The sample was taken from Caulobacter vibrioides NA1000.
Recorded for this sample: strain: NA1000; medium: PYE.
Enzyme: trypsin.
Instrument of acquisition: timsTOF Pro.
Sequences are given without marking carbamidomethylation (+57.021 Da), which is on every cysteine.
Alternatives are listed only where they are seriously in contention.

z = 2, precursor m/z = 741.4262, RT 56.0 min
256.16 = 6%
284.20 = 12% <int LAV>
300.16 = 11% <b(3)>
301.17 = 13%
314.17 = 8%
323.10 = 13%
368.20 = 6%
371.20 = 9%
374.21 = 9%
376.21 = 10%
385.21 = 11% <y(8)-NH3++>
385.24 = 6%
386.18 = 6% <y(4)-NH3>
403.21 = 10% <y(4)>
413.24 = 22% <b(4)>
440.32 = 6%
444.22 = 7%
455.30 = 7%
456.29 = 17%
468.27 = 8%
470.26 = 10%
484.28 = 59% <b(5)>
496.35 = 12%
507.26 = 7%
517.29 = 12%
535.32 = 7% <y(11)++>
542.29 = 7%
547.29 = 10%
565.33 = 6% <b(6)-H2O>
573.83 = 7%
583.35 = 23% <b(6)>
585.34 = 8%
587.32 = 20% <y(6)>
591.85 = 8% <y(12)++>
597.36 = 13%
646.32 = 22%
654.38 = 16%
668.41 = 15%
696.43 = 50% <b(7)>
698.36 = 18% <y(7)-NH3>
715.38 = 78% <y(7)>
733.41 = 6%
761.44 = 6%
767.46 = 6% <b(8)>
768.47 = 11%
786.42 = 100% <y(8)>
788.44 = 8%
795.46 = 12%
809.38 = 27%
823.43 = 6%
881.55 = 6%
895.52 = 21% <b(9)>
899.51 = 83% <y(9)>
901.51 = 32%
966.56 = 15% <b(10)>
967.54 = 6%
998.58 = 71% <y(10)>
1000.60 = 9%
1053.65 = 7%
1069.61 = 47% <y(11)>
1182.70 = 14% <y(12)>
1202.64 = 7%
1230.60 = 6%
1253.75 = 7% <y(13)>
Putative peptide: VEALAVLAQALNGGR (very strong)
Modifications: none
Calculated monoisotopic mass: 1480.8362 Da
Precursor mass error: +1.1 ppm
Share of listed intensity explained: 63%
Source protein: 5-methyltetrahydropteroyltriglutamate--homocysteine methyltransferase (metE, Q9AAW1)
Position in protein: 374-388